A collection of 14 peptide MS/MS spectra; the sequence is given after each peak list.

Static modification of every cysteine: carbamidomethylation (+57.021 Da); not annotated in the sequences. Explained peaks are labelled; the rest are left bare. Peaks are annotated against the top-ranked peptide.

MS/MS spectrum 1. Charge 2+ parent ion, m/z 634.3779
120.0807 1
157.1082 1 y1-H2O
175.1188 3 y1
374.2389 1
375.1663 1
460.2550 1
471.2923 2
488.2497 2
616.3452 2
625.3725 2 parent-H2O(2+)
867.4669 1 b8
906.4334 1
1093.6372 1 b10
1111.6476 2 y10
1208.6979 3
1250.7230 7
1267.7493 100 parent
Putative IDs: {"RPELANSVLLR": "90%"}
Explained intensity: 84%

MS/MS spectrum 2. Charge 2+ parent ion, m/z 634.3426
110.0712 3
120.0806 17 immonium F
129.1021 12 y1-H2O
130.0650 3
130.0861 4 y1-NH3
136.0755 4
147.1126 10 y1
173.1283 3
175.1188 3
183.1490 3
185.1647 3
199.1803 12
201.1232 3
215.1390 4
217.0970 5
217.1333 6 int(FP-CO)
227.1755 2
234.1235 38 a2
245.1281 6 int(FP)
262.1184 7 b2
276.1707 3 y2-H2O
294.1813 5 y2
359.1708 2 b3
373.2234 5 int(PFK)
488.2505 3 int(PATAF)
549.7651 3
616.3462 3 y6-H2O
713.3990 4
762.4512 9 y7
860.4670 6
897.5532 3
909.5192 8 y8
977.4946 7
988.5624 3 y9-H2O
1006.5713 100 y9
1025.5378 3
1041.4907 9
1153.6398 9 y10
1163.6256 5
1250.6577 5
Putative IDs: {"NFPFKPATAFK": "99%"}
Explained intensity: 73%

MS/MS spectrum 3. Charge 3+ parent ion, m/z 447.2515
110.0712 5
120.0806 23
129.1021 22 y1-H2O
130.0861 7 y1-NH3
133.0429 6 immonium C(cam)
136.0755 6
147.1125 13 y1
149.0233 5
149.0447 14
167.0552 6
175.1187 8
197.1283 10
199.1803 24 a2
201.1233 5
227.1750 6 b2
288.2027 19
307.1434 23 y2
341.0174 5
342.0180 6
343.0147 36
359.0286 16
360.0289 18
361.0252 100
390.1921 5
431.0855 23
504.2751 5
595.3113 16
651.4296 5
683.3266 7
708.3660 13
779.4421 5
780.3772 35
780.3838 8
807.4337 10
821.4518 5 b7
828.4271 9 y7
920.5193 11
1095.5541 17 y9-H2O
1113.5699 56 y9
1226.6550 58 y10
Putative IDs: {"LLERPPDLVCK": "99%"}
Explained intensity: 37%

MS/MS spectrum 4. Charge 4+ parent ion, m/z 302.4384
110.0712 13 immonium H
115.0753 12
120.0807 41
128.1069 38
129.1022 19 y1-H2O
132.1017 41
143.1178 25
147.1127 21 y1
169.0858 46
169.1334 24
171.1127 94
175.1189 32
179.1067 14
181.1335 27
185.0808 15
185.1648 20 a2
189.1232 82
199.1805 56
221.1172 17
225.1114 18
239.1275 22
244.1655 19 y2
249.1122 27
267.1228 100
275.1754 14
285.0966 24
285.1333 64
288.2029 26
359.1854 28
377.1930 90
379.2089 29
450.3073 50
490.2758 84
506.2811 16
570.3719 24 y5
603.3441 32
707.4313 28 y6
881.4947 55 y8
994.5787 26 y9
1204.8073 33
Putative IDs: {"VILSSHLGRPK": "90%"}
Explained intensity: 16%

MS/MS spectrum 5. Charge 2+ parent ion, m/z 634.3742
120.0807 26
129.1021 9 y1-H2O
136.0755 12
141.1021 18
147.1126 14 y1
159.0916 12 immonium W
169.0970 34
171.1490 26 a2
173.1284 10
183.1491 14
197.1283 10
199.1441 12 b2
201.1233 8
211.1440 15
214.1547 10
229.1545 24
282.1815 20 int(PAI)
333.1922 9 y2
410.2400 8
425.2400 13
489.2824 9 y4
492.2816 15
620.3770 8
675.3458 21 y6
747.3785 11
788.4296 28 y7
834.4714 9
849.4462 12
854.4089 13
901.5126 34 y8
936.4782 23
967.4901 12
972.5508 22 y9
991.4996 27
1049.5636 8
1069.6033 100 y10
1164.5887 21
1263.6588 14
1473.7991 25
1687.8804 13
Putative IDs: {"VVPAILADGVWK": "99%"}
Explained intensity: 43%

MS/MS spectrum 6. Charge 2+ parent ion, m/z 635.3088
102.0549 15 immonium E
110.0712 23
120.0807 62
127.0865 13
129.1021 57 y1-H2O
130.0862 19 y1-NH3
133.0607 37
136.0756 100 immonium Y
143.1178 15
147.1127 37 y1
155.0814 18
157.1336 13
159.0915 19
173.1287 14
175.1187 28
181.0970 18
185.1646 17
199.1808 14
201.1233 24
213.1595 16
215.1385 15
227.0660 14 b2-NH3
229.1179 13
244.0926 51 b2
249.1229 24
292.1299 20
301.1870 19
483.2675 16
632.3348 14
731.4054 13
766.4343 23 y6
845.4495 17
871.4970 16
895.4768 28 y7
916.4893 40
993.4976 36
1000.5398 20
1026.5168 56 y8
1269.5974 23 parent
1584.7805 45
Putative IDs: {"DQMEYTEILK": "90%"}
Explained intensity: 40%

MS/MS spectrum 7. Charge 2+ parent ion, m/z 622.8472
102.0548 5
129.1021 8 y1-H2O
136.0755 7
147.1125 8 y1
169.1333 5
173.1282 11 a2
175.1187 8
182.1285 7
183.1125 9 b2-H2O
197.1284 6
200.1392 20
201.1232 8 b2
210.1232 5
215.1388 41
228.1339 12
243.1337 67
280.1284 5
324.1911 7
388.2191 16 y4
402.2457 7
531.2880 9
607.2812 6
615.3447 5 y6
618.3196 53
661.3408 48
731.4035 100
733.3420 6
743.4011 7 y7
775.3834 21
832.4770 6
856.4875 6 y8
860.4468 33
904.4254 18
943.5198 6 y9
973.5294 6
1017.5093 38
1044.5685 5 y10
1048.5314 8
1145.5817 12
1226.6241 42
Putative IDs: {"LSTSLQNLPSGK": "90%"}
Explained intensity: 13%

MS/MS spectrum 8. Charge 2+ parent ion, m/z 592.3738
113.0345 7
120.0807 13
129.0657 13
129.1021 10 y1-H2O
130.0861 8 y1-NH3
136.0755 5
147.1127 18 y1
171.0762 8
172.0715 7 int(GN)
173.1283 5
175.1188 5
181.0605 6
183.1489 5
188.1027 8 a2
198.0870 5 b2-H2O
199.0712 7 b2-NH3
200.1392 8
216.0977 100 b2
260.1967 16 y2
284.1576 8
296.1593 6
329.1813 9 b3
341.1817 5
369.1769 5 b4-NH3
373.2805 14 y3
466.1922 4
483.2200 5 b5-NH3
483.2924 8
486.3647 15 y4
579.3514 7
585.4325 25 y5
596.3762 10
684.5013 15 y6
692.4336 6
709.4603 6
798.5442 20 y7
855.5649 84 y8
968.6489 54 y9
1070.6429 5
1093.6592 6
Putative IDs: {"TNLGNVVLLLK": "99%"}
Explained intensity: 75%

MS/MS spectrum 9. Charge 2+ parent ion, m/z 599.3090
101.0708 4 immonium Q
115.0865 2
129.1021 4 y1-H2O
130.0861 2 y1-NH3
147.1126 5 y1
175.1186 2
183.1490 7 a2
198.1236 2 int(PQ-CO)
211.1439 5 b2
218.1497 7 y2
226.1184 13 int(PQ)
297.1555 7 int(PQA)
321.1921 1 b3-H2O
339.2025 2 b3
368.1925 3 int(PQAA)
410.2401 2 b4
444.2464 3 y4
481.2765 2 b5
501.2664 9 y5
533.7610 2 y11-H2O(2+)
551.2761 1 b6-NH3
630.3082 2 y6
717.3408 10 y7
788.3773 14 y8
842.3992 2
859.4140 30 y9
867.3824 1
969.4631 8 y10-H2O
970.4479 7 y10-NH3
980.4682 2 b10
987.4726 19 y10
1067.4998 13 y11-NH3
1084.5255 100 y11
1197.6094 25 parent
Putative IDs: {"IPQAASEGPEAK": "99%"}
Explained intensity: 97%

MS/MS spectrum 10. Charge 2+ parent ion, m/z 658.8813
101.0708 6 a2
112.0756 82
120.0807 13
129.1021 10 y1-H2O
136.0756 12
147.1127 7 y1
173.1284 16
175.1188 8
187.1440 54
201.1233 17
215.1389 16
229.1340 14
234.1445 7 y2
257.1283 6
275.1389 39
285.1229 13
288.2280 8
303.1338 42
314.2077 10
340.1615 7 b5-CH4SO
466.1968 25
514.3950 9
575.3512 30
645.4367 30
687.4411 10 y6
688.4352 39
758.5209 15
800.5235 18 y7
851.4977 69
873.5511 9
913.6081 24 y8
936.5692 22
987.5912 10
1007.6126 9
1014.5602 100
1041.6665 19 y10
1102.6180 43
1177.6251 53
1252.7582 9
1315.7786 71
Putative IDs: {"AGM[Oxidation]GALLLNILSK": "90%"}
Explained intensity: 11%

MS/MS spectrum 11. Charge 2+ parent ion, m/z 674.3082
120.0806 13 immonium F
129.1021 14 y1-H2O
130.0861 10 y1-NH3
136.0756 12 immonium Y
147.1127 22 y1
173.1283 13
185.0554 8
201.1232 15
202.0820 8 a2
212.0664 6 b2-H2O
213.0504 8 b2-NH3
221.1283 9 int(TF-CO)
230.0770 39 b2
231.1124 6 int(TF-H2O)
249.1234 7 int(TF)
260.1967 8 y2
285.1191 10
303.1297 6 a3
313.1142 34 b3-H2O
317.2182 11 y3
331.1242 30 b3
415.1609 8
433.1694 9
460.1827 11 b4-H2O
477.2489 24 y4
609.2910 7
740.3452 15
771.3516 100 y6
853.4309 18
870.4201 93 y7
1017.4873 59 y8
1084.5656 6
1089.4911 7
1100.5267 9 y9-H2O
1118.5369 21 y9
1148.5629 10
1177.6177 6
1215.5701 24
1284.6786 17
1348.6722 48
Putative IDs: {"DNTFVYMCGLK": "99%"}
Explained intensity: 72%

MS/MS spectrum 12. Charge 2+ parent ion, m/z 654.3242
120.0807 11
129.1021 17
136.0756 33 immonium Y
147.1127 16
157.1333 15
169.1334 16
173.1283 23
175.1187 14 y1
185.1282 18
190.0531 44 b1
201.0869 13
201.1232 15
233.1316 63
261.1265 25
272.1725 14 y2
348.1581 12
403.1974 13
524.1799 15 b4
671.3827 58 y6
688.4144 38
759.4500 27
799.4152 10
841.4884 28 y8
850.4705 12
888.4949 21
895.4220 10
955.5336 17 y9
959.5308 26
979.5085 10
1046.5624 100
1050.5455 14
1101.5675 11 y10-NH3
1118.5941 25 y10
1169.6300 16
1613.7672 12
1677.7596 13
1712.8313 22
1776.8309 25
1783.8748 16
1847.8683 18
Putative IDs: {"[Acetyl]-M[Oxidation]YNGIGLQTPR": "99%"}
Explained intensity: 29%

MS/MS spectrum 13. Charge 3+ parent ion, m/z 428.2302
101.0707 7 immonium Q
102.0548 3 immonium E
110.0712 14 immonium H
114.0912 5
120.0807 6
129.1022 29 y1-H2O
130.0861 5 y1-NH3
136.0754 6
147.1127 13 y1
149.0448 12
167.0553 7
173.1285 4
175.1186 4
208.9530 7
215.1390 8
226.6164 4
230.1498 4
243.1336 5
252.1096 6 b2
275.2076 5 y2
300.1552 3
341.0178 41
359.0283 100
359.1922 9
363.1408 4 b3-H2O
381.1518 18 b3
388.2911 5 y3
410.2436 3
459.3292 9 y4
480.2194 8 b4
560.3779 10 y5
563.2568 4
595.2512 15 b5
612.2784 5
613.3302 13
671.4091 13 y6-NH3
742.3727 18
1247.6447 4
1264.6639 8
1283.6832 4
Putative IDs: {"HNEVDQTALKK": "99%"}
Explained intensity: 37%

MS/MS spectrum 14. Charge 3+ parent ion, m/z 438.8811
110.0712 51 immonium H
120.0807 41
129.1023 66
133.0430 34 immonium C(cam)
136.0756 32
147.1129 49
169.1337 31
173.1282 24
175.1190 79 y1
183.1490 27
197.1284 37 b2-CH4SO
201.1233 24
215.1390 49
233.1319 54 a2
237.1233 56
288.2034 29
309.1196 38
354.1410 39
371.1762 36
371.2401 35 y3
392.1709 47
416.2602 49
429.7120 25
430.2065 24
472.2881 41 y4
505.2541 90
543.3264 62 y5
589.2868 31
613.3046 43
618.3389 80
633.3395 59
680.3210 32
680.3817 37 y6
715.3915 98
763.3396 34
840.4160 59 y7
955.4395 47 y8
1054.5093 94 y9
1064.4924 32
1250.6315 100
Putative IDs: {"M[Oxidation]IVDCHATPVR": "99%"}
Explained intensity: 33%

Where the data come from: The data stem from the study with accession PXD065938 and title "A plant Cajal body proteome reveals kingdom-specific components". The sample comes from Nicotiana benthamiana. The study isolates plant Cajal bodies from Nicotiana benthamiana leaves by fluorescence-activated nuclei and particle sorting of coilin-GFP-labelled particles and profiles them by label-free proteomics against nuclear input and negative-control samples. TurboID proximity labelling with Cajal body proteins as baits, against free TurboID, complements the isolated proteome. The deposited runs are search-engine peak list partitions, each pooling spectra from all samples of one experiment. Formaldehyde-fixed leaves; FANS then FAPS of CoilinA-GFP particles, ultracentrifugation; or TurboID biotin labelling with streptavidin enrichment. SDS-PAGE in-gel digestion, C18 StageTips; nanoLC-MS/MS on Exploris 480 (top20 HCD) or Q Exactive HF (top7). Cleavage enzyme: trypsin. These are deconvoluted peaks, so an ion of higher charge, the precursor included, can appear at its 1+ m/z.